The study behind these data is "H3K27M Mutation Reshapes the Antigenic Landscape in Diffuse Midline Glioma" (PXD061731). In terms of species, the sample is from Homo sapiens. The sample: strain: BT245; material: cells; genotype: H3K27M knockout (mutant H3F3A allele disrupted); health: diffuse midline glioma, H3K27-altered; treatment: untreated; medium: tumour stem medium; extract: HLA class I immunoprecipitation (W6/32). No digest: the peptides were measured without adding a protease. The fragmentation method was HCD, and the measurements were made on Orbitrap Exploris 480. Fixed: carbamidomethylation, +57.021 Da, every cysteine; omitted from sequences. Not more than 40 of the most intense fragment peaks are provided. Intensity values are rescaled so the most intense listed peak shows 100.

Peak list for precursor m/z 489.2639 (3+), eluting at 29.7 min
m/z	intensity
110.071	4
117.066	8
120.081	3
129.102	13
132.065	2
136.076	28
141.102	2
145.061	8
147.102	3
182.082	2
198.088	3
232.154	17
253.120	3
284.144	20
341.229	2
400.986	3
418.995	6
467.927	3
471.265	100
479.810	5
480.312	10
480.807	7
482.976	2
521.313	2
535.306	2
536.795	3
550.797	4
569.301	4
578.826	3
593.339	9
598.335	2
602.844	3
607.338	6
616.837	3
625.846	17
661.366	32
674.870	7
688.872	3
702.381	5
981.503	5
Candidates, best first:
* GSALRPSTSRSLYA - near certain
Modifications: none | Theoretical neutral mass: 1464.7685 Da | Explained intensity: 35% | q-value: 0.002 | Protein: Vimentin (VIM, P08670) | Species: Homo sapiens | Stretches of unproven order: G1-S2, P6-S11
Fragment matches:
110.071	4	?
117.066	8	a2
120.081	3	?
129.102	13	?
132.065	2	?
136.076	28	imm Y
141.102	2	?
145.061	8	b2
147.102	3	?
182.082	2	?
198.088	3	b3-H2O
232.154	17	?
253.120	3	y2
284.144	20	?
341.229	2	internal-ALR
400.986	3	?
418.995	6	?
467.927	3	?
471.265	100	?
479.810	5	?
480.312	10	?
480.807	7	?
482.976	2	?
521.313	2	?
535.306	2	?
536.795	3	?
550.797	4	b11^2
569.301	4	y10^2
578.826	3	?
593.339	9	?
598.335	2	b12-H2O^2
602.844	3	?
607.338	6	b12^2
616.837	3	y11-H2O^2
625.846	17	y11^2
661.366	32	y12^2
674.870	7	?
688.872	3	b13^2
702.381	5	?
981.503	5	y9